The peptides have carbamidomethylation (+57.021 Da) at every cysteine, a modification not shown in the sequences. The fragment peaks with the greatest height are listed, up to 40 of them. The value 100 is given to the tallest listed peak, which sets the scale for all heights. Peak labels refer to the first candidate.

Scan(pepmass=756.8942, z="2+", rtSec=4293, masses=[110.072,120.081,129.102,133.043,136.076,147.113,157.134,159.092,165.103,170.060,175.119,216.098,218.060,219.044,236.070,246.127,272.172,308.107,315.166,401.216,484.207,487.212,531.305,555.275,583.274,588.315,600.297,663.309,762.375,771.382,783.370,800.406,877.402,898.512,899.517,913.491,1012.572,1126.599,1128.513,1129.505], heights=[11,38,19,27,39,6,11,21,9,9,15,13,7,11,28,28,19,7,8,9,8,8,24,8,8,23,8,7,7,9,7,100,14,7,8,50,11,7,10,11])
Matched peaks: {"y1 +R": 175.12, "y4 +VAW": 531.31, "y7 +PGD": 800.41, "y8 +L": 913.49, "y10 +NV": 1126.60, "b6": 600.30, "y7-NH3": 783.37, "b5-NH3": 484.21, "b6-NH3": 583.27, "internal TNV": 315.17, "imm. W": 159.09}
Proposed sequence: LGDTNVLPGDVAWR (very likely, 90%)
Modifications: none
Molecular formula: C67H105N19O21
Share of listed intensity explained: 38%
Cleavages seen: 5 of 13
Organism: Dreissena polymorpha
Order not shown by the fragments: L1-T4, N5-V6, P8-D10, V11-W13

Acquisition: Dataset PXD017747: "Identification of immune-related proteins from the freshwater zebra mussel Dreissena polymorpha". organism=Dreissena polymorpha. Proteolysis was carried out with trypsin. Data were collected on Q Exactive HF.